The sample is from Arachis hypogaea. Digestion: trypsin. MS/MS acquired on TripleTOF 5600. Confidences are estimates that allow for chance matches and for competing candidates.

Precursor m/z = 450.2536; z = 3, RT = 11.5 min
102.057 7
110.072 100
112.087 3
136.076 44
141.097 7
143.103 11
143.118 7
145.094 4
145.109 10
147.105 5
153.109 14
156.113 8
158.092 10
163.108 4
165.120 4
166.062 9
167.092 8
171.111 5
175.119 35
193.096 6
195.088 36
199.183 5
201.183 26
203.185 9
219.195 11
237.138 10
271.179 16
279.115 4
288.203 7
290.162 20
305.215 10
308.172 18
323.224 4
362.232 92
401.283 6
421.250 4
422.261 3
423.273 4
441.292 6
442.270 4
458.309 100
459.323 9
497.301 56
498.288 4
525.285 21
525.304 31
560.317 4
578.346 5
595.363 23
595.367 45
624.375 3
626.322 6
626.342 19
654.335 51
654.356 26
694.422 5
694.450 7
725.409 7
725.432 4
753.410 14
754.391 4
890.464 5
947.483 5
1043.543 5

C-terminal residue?
Residue: arginine (R).

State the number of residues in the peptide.
Number of residues: 9.

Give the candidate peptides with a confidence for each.
  [+304.2054]-GYVAHDRAR, good, 95%

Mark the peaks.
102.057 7 unknown
110.072 100 immonium H
112.087 3 immonium R-NH3
136.076 44 immonium Y
141.097 7 unknown
143.103 11 unknown
143.118 7 int VA-CO
145.094 4 unknown
145.109 10 unknown
147.105 5 unknown
153.109 14 unknown
156.113 8 unknown
158.092 10 y1-NH3+
163.108 4 unknown
165.120 4 unknown
166.062 9 unknown
167.092 8 unknown
171.111 5 int VA
175.119 35 y1+
193.096 6 unknown
195.088 36 unknown
199.183 5 unknown
201.183 26 unknown
203.185 9 unknown
219.195 11 unknown
237.138 10 unknown
271.179 16 unknown
279.115 4 unknown
288.203 7 unknown
290.162 20 unknown
305.215 10 unknown
308.172 18 int VAH
323.224 4 unknown
362.232 92 b1+
401.283 6 unknown
421.250 4 unknown
422.261 3 unknown
423.273 4 unknown
441.292 6 unknown
442.270 4 unknown
458.309 100 unknown
459.323 9 unknown
497.301 56 a2+
498.288 4 unknown
525.285 21 unknown
525.304 31 b2+
560.317 4 unknown
578.346 5 unknown
595.363 23 unknown
595.367 45 unknown
624.375 3 b3+
626.322 6 unknown
626.342 19 unknown
654.335 51 y5+
654.356 26 unknown
694.422 5 unknown
694.450 7 unknown
725.409 7 unknown
725.432 4 unknown
753.410 14 unknown
754.391 4 unknown
890.464 5 unknown
947.483 5 b6+
1043.543 5 unknown

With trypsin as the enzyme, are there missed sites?
1 missed: after R7.